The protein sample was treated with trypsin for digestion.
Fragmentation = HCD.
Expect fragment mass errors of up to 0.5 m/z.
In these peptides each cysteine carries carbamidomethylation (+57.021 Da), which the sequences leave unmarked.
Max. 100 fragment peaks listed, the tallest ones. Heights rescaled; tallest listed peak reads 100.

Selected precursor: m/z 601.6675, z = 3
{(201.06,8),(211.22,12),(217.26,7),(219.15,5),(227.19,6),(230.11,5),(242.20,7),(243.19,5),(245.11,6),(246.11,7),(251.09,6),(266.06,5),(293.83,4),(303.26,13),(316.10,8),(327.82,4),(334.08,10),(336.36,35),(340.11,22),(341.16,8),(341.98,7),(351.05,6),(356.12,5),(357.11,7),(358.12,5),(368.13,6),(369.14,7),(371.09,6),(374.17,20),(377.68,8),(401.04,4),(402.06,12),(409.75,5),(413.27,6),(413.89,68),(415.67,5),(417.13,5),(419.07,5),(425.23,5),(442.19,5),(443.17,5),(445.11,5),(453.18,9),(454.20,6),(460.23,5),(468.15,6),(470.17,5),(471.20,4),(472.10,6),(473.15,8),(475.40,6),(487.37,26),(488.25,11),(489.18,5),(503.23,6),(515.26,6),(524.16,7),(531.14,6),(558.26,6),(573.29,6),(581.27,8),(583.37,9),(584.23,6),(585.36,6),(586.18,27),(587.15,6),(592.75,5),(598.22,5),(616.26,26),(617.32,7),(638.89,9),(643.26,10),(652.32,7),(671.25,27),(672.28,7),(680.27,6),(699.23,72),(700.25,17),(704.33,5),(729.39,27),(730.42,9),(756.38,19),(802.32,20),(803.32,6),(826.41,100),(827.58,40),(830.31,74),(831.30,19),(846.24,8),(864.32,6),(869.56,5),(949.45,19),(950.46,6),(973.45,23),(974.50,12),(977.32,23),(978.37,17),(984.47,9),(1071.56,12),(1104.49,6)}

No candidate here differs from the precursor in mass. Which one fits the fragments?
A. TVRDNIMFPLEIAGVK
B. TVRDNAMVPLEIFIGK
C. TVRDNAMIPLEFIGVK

Candidate A.

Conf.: very high
Fragment ions: y2 at 246.11, y4 at 374.17, y6 at 616.26, y7 at 729.39, y8 at 826.41, y8 2+ at 413.89, y9 at 973.45, y10 at 1104.49, b2 at 201.06, b4 at 472.10, b5 at 586.18, b6 at 699.23, b7 at 830.31, b8 at 977.32, y5-NH3 at 470.17, y6-H2O at 598.22, b3-NH3 at 340.11, a6 at 671.25, y9 2+ or y5 at 487.37, a7 or y14 2+ at 802.32, b5 isotope at 587.15, y6 isotope at 617.32, b6 isotope at 700.25, y7 isotope at 730.42, y8 isotope at 827.58, b7 isotope at 831.30, y9 isotope at 974.50, b8 isotope at 978.37